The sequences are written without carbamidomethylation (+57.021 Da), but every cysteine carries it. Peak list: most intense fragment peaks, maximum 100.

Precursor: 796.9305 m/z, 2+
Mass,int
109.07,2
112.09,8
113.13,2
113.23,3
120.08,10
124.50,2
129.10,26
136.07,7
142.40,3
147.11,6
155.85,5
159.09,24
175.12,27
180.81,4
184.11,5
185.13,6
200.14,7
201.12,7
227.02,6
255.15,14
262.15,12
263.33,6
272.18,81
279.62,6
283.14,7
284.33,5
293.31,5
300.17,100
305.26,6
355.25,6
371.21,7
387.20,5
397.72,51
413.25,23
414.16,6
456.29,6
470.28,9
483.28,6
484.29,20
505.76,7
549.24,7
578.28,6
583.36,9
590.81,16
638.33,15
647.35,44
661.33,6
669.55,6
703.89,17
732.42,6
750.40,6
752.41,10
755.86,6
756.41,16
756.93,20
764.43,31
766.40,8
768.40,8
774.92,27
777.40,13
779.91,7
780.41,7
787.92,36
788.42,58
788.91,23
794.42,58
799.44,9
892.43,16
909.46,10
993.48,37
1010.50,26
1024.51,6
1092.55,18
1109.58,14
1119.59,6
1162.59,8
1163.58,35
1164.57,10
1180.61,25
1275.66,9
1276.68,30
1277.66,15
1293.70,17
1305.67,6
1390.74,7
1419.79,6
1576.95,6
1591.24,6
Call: WLIAVTDFQTRSR
Confidence: high
Formula: C72H113N21O20 | Precursor error: -0.4 ppm | Matched intensity: 62% | Bonds covered: 9 of 12 | Order taken from the database: F8-R11
Peak identities: 112.09: Imm-R-17 | 120.08: Imm-F | 159.09: Imm-W | 175.12: y1 | 185.13: internal IA | 201.12: internal VT | 262.15: y2 | 272.18: a2 | 300.17: b2 | 397.72: y6(2+) | 413.25: b3 | 484.29: b4 | 505.76: y8(2+) | 583.36: b5 | 590.81: y10(2+) | 703.89: y12(2+) | 777.40: y6-17 | 787.92: precursor-18(2+) | 788.42: precursor-17(2+) | 794.42: y6 | 799.44: b7 | 892.43: y7-17 | 909.46: y7 | 993.48: y8-17 | 1010.50: y8 | 1092.55: y9-17 | 1109.58: y9 | 1162.59: y10-18 | 1163.58: y10-17 | 1180.61: y10 | 1276.68: y11-17 | 1293.70: y11

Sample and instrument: Experimental condition: run type: standard. Note that fragmentation was by HCD. The peptides are synthetic standards.